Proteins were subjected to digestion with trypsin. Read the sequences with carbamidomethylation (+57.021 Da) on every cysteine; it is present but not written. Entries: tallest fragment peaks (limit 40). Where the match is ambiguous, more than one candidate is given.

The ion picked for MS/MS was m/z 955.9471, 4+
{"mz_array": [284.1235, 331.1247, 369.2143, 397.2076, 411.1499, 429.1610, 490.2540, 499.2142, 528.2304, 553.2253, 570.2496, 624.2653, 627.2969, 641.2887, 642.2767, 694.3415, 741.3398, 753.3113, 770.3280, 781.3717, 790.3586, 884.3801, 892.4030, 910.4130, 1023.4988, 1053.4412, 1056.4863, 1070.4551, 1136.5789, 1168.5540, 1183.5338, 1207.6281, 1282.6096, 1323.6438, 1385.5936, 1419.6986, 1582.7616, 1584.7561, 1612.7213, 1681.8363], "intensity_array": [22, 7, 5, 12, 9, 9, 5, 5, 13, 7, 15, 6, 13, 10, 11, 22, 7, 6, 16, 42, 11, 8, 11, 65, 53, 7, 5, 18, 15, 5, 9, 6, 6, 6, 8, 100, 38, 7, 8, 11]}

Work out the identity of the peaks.
284.1235 internal PDA, 331.1247 b3, 397.2076 internal PDAL, 411.1499 b4-NH3, 429.1610 internal PDSE, 490.2540 y4, 499.2142 b5, 528.2304 internal PDSEV, 553.2253 b6-NH3, 570.2496 b6, 624.2653 b7-NH3, 627.2969 internal PDSEVV, 641.2887 b7, 694.3415 y6, 753.3113 b8-NH3, 770.3280 b8, 781.3717 y7, 884.3801 b10, 892.4030 y8-H2O, 910.4130 y8, 1023.4988 y9, 1053.4412 b11-NH3, 1070.4551 b11, 1136.5789 y10, 1183.5338 b12, 1207.6281 y11, 1385.5936 b14, 1419.6986 y13, 1582.7616 y14, 1612.7213 b16, 1681.8363 y15

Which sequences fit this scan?
SENPAAAEGGWLSDINPDSEVVYPDALIESGFDEVK
Chance of being right: 99%

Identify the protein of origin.
glutamine--tRNA ligase (SMACR_03036, A0A8S8ZTZ8), residues 558 to 593.

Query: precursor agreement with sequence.
We calculate m/z 955.9483, so the error is -1.2 ppm.